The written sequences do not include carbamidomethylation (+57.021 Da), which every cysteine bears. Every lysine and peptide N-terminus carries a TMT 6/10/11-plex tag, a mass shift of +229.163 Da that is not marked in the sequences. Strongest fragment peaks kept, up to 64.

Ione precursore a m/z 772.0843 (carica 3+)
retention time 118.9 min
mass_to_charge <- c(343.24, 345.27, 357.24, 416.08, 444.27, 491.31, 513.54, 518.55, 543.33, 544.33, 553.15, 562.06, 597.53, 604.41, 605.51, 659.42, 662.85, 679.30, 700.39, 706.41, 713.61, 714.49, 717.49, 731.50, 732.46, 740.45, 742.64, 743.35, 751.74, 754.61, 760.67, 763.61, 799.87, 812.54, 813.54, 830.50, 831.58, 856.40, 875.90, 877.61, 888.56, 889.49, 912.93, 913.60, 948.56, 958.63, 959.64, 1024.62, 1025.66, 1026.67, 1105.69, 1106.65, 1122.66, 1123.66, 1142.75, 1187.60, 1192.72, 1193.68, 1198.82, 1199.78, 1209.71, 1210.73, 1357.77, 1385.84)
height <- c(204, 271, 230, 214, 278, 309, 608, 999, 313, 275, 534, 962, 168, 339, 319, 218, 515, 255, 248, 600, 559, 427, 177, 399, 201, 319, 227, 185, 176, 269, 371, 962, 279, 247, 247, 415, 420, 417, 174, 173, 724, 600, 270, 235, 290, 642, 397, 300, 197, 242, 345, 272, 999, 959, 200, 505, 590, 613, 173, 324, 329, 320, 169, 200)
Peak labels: 491.31 y5 | 604.41 y6 +L | 717.49 y7 +L | 831.58 y8 +N | 888.56 y9 +G | 513.54 y10++ +H | 1122.66 y11 +P | 562.06 y11++ | 1209.71 y12 +S | 679.30 y13++ +F | 743.35 y14++ +Q | 345.27 b1 +D | 444.27 b2 +V | 543.33 b3 +V | 731.50 b5 +TS | 830.50 b6 +V | 958.63 b7 +Q | 1105.69 b8 +F | 1192.72 b9 +S | 742.64 b12++ +PHG | 799.87 b13++ +N | 856.40 b14++ +L | 912.93 b15++ +L | 700.39 y7-NH3 | 813.54 y8-H2O | 877.61 y17-H2O++ | 812.54 b6-H2O | 732.46 b5 isotope | 959.64 b7 isotope | 1106.65 b8 isotope
Proposed peptides: {"DVVTSVQFSPHGNLLASASR": "firm, 99%"}
Mass error: +1.3 ppm
Matched intensity: 47%
Bonds covered: 14 of 19
Protein: POC1 centriolar protein homolog B (POC1B, Q8TC44)

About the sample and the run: Sample from Homo sapiens. Sample conditions: run type: fraction series; strain: Jurkat; material: cells; health: T-cell acute lymphoblastic leukemia cell line; time: 4 hours; tmt channels: vehicle (DMSO) x3, ALV1 1 µM, ALV2 1 µM; fraction: 14. The peptides come from proteins digested with trypsin. MS instrument: Orbitrap Fusion Lumos | fragmentation: CID. Fragments were measured at unit resolution, so match them within 0.5 m/z.